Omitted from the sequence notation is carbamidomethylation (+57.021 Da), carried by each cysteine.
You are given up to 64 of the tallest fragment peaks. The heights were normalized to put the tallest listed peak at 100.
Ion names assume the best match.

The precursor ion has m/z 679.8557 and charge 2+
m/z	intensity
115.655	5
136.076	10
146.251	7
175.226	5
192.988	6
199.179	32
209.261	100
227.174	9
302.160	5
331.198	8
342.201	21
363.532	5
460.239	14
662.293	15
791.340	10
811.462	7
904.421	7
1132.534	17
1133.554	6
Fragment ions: y(3) +SPK 331.198, y(4) +E 460.239, y(6) +SN[+0.9840] 662.293, y(7) +E 791.340, y(8) +L 904.421, y(10) +DL 1132.534, b(2) +II 227.174, b(3) +D 342.201, a(2) 199.179
Interpretation: IIDLLESN[+0.9840]ESPK, probability 98%
Elemental formula: C59H99N13O23; Monoisotopic mass: 1357.6977 Da; Mass error: -0.6 ppm; Share of listed intensity explained: 46%; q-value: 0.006; Source protein: Saposin B domain-containing protein (DDB_G0269616, B0G0Z4); Protein's organism: Dictyostelium discoideum; Measured neutral mass: 1357.697 Da; Order not shown by the fragments: S7-N8, S10-K12

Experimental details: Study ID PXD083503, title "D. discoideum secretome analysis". The sample under study is from Dictyostelium discoideum. Recorded for this sample: material: culture supernatant (secretome); treatment: starvation; time: 6 h; medium: phosphate buffer-sorbitol with 100 µM CaCl2. Protein cleavage by trypsin. Source instrument: Q Exactive.